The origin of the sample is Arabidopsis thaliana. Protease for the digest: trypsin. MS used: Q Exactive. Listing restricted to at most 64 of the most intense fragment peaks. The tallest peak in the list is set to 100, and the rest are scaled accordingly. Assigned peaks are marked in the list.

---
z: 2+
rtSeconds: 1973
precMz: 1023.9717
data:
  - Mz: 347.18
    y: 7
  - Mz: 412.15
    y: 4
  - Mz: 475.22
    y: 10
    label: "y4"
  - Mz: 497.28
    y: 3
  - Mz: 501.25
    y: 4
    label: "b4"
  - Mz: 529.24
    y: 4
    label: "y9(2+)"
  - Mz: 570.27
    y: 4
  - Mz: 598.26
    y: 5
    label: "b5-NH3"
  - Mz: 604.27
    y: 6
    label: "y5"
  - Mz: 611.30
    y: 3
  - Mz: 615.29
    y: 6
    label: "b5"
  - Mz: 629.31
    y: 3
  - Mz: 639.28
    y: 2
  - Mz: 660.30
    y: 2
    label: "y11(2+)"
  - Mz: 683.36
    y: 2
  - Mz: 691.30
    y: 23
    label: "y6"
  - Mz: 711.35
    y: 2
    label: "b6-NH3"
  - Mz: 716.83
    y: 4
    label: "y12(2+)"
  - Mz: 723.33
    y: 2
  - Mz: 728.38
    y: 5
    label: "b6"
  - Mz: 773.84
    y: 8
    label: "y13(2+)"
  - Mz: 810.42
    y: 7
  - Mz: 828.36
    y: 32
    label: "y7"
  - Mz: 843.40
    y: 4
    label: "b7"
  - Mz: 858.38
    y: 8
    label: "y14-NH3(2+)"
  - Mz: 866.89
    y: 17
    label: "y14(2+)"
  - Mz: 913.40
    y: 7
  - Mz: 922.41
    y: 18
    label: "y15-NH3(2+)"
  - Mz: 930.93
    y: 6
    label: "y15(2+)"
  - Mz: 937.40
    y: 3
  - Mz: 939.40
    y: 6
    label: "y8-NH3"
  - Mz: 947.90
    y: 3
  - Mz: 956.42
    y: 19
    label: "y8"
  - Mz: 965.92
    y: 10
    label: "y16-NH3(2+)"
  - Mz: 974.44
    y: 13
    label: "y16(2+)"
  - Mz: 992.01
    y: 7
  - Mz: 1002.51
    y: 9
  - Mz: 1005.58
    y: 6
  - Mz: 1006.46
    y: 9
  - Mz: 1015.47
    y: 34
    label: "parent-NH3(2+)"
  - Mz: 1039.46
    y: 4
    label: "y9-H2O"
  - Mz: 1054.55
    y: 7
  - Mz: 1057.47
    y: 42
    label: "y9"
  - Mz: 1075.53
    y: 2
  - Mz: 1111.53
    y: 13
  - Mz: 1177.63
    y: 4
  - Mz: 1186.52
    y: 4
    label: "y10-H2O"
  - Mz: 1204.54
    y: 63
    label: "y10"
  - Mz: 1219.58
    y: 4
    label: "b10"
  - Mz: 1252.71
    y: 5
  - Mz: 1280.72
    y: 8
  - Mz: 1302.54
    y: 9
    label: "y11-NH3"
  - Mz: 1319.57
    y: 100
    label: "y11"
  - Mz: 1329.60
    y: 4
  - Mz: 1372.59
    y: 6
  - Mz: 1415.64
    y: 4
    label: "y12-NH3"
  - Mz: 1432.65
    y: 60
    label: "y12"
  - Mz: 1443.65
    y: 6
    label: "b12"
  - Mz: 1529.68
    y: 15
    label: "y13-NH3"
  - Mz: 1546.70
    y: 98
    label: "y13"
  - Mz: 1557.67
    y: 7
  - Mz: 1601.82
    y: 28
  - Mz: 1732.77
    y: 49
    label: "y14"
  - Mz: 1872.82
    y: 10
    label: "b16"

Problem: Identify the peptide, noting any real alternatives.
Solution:
- VSQWNLDFTQHSEQGDR (very strong, 99%)

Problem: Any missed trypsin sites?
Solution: No missed sites.

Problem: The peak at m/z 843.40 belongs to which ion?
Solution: m/z 843.40 is assigned as b7, that is, the first 7 residues (VSQWNLD), charge 1+.

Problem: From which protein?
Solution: Phospho-2-dehydro-3-deoxyheptonate aldolase 2, chloroplastic (DHS2, Q00218), residues 229 to 245; number of other genes with the same peptide: 3.